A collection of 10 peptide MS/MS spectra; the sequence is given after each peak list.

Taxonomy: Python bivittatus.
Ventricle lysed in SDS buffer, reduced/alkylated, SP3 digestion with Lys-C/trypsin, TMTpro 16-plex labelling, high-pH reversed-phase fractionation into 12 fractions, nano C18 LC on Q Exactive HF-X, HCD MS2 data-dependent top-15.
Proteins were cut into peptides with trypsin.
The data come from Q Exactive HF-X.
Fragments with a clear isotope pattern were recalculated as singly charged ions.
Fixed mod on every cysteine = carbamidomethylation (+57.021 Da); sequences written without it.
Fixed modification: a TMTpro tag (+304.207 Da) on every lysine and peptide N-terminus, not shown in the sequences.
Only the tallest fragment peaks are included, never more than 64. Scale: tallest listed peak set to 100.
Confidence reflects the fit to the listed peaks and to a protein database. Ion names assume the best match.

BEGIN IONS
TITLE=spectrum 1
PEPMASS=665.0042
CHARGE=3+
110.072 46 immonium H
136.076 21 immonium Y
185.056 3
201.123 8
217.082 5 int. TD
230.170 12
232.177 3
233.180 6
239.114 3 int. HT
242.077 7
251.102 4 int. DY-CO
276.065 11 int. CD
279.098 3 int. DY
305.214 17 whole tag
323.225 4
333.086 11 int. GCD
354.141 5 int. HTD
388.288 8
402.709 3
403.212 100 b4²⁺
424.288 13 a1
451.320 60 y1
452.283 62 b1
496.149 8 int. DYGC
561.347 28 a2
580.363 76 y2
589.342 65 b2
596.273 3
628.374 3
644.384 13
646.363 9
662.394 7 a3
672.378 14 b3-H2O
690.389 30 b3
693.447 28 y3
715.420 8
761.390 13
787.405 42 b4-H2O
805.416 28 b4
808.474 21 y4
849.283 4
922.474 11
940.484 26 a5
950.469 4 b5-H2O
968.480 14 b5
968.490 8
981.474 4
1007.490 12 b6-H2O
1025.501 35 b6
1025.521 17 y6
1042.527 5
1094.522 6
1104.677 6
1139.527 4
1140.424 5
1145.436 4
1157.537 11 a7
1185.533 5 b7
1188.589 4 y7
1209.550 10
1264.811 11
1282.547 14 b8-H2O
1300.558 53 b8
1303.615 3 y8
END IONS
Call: FHTDYGCDIEK
Match confidence: 0.99
Modified residues: only the fixed ones
Calculated mass: 1991.9908 Da
Protein match: Sushi domain-containing protein 2 isoform X1 (SUSD2, A0A9F2R7U5)
Measured neutral mass: 1991.991 Da

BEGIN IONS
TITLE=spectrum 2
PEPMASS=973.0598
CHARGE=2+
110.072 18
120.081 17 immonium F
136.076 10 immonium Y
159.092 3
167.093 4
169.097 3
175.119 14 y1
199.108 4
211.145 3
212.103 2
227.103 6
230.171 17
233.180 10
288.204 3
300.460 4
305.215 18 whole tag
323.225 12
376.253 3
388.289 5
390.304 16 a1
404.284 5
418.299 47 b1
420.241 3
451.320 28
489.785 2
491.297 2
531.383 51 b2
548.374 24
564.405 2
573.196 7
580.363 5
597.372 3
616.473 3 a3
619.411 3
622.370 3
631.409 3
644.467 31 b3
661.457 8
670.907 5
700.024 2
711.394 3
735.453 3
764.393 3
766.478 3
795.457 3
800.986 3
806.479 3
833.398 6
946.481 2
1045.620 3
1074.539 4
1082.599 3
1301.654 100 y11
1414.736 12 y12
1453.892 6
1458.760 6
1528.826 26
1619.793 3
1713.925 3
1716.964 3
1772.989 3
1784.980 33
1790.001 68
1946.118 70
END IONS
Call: ILIPYASYGVFLER
Match confidence: 0.90
Modified residues: only the fixed ones
Calculated mass: 1944.1045 Da
Protein match: von Willebrand factor (LOC103056886, A0A9F2R1E8)
Measured neutral mass: 1944.105 Da

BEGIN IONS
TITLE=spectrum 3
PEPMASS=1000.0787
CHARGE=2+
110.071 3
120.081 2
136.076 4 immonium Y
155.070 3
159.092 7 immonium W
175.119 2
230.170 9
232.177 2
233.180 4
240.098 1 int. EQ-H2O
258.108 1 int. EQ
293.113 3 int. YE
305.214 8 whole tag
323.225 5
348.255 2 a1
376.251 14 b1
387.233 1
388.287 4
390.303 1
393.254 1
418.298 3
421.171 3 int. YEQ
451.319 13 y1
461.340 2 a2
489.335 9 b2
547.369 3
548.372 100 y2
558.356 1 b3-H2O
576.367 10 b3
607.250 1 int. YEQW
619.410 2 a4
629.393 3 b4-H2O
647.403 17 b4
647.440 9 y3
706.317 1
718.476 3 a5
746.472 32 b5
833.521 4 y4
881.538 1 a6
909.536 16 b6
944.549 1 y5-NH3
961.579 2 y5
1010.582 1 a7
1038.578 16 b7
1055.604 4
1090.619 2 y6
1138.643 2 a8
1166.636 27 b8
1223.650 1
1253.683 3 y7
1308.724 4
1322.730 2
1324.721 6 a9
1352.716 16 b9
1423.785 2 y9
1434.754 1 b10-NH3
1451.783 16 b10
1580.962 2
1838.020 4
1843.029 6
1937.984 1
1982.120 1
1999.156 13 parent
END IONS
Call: ALSAVYEQWVPK
Match confidence: 0.99
Modified residues: only the fixed ones
Calculated mass: 1998.1435 Da
Protein match: UDP-glucose 6-dehydrogenase (UGDH, A0A9F2PMU1)
Measured neutral mass: 1998.143 Da

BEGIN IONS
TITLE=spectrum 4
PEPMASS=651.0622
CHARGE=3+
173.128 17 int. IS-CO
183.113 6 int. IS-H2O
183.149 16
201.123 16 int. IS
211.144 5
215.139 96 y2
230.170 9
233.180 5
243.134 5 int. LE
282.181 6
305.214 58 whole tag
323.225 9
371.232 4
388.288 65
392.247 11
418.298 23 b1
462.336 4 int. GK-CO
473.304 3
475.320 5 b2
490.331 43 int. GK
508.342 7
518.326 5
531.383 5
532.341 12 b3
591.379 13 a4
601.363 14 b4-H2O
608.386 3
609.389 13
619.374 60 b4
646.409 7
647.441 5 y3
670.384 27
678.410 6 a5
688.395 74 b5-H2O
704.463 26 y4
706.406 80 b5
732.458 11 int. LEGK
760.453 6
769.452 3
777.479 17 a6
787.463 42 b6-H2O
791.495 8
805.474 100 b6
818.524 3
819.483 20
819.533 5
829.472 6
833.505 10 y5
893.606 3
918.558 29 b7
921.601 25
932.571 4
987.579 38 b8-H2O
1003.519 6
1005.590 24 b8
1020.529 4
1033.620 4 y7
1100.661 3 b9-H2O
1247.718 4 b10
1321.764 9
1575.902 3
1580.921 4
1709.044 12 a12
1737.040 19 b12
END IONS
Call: LGGSSVISLEGKPV
Match confidence: 0.99
Modified residues: only the fixed ones
Calculated mass: 1950.1647 Da
Protein match: Cofilin-2-like (LOC103062012, A0A9F2R965)
Measured neutral mass: 1950.165 Da

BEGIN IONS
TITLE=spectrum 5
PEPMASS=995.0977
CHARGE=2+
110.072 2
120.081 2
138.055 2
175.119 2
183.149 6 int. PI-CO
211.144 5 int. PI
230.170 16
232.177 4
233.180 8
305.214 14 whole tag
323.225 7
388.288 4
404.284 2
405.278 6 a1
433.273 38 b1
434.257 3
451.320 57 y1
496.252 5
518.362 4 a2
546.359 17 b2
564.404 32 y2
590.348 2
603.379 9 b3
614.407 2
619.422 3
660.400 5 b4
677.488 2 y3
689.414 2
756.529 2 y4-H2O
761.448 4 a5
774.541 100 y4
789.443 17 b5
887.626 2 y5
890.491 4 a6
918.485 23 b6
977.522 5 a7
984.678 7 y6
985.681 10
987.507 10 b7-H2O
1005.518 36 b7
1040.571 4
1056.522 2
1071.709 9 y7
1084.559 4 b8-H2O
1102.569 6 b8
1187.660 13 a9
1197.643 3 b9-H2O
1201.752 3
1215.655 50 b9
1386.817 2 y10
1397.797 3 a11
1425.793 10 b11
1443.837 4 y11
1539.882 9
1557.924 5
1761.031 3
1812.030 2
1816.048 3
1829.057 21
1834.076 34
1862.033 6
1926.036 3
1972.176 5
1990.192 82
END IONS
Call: QLGGEESPIPIIK
Match confidence: 0.99
Modified residues: only the fixed ones
Calculated mass: 1988.1803 Da
Protein match: Ras and Rab interactor 3 (RIN3, A0A9F5JDI0)
Measured neutral mass: 1988.181 Da

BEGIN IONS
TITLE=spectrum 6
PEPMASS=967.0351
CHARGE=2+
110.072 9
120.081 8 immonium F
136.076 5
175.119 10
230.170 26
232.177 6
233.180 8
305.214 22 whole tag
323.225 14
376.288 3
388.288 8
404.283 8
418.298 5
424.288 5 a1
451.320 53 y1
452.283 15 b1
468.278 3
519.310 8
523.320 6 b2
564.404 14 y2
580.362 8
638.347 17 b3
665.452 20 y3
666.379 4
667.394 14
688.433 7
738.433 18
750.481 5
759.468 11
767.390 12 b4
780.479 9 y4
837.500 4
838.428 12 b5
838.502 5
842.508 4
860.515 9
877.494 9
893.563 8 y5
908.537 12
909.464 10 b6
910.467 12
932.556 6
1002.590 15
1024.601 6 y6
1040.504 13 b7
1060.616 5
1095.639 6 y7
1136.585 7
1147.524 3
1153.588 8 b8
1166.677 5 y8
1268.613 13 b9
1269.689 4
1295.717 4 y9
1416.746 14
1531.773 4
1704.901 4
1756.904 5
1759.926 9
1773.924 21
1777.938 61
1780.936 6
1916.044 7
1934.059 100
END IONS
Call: FADEAAMLDTLK
Match confidence: 0.99
Modified residues: only the fixed ones
Calculated mass: 1932.0523 Da
Protein match: PrdX deacylase domain-containing protein 1 (LOC103053147, A0A9F2R1N4)
Measured neutral mass: 1932.056 Da

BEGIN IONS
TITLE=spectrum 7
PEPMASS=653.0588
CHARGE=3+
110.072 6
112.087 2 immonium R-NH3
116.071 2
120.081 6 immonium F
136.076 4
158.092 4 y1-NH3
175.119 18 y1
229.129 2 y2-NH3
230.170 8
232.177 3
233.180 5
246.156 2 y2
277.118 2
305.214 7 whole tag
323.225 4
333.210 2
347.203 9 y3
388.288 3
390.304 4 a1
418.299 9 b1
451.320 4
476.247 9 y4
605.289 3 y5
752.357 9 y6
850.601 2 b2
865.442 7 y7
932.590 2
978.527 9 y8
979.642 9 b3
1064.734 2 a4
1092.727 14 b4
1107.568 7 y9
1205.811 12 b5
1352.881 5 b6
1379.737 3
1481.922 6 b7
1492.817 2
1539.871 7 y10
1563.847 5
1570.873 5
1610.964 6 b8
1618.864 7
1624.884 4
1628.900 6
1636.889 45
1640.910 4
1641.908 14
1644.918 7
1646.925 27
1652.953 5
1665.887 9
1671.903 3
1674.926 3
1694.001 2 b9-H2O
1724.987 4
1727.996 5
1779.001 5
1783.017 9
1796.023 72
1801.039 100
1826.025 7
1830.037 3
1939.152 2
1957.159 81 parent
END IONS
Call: LKELIFEETAR
Match confidence: 0.99
Modified residues: only the fixed ones
Calculated mass: 1956.1541 Da
Measured neutral mass: 1956.155 Da

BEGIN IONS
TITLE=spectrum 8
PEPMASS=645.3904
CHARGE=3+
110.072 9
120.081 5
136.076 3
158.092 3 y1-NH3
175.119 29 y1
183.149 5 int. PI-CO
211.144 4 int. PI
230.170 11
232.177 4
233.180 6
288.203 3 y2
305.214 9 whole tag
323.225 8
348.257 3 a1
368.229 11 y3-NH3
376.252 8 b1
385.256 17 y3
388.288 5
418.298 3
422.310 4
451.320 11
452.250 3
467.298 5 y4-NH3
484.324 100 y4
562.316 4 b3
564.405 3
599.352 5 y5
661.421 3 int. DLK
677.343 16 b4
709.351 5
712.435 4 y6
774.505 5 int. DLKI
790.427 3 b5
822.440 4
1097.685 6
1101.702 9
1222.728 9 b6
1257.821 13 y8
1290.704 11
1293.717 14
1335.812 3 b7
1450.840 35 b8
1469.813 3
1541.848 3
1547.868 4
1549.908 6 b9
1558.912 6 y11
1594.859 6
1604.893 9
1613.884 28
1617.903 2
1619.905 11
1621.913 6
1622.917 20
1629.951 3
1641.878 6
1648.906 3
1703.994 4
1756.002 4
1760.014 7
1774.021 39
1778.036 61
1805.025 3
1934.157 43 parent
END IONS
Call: AGEDLKIDVPIR
Match confidence: 0.99
Modified residues: only the fixed ones
Calculated mass: 1933.1494 Da
Protein match: Titin (TTN, A0A9F5I8Y1)
Measured neutral mass: 1933.149 Da

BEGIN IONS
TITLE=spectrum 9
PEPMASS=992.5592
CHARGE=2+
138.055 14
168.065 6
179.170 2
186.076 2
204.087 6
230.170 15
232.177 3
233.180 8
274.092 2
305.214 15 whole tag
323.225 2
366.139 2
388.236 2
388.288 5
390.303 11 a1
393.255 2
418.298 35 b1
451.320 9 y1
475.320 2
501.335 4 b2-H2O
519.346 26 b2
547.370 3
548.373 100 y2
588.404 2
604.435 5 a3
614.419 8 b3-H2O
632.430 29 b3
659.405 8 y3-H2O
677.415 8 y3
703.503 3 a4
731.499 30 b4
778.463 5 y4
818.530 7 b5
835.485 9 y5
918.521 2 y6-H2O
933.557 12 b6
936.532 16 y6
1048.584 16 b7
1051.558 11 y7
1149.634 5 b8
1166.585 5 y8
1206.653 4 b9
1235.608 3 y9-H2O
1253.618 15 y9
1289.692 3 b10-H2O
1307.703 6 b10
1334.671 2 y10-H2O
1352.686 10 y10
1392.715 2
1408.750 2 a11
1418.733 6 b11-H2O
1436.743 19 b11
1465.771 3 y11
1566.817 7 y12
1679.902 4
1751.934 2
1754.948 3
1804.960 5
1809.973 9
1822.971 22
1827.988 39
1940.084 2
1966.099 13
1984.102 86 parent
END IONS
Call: LTIVSDDTGTEPK
Match confidence: 0.99
Modified residues: only the fixed ones
Calculated mass: 1983.1021 Da
Protein match: Protein AHNAK2 isoform X1 (AHNAK2, A0A9F5IB33)
Measured neutral mass: 1983.104 Da

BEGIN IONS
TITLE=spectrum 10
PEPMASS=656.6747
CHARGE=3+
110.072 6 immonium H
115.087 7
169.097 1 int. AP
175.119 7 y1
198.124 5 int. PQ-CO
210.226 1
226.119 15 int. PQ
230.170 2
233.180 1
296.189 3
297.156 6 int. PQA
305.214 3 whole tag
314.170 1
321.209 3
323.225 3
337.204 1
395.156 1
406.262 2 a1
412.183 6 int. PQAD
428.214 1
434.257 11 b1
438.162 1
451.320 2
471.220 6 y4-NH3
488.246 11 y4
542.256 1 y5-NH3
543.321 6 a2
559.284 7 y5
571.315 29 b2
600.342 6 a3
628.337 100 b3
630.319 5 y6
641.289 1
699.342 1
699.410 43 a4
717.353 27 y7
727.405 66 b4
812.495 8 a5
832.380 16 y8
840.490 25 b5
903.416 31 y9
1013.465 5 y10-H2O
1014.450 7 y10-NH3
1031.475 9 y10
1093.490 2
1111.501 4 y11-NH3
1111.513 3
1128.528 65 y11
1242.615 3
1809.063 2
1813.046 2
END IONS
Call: EHGVIPQADSAAPSER
Match confidence: 0.99
Modified residues: only the fixed ones
Calculated mass: 1967.0033 Da
Protein match: DnaJ homolog subfamily C member 2 (DNAJC2, A0A9F2PMY2)
Measured neutral mass: 1967.002 Da